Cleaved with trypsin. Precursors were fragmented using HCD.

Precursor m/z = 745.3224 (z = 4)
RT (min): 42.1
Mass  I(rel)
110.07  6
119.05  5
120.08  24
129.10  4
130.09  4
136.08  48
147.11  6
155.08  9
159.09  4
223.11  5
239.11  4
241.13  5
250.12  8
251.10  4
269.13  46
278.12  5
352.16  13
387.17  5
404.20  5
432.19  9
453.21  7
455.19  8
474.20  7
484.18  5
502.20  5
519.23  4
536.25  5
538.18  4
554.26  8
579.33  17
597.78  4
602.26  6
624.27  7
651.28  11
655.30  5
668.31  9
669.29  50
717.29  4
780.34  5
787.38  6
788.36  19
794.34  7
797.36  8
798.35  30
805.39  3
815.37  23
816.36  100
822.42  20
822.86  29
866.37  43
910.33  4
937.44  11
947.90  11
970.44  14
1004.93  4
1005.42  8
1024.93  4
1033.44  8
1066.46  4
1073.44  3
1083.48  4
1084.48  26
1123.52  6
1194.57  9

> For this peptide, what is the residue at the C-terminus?
Lysine, i.e. K.

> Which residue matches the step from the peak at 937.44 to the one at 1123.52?
The interval measures 186.08 and matches tryptophan (W), residue mass 186.08.

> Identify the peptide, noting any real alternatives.
N(deam)VHTTDFPGNYSGYDDAWDQDRFEK
Reliability: near certain, 99%

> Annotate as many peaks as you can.
imm. H = 110.07 | imm. F = 120.08 | y1-18 = 129.10 | y1-17 = 130.09 | imm. Y = 136.08 | y1 = 147.11 | internal-PG = 155.08 | imm. W = 159.09 | internal-YS-28 = 223.11 | internal-HT = 239.11 | internal-NY-28 = 250.12 | internal-YS = 251.10 | internal-PGN = 269.13 | internal-NY = 278.12 | b3 = 352.16 | internal-PGNY = 432.19 | b4 = 453.21 | internal-HTTD = 455.19 | internal-PGNYS = 519.23 | b5-18 = 536.25 | b5 = 554.26 | y4 = 579.33 | y9^2 = 597.78 | b11^2 = 624.27 | b6-18 = 651.28 | y10^2 = 655.30 | b6 = 669.29 | a7 = 788.36 | y12^2 = 794.34 | b7-18 = 798.35 | y6-17 = 805.39 | b7 = 816.36 | y6 = 822.42 | y13^2 = 822.86 | y14^2 = 866.37 | y7 = 937.44 | y15^2 = 947.90 | b9 = 970.44 | y16^2 = 1004.93 | y16^2 M+1 = 1005.42 | y17-17^2 = 1024.93 | y17^2 = 1033.44 | b10 = 1084.48 | y8 = 1123.52 | y9 = 1194.57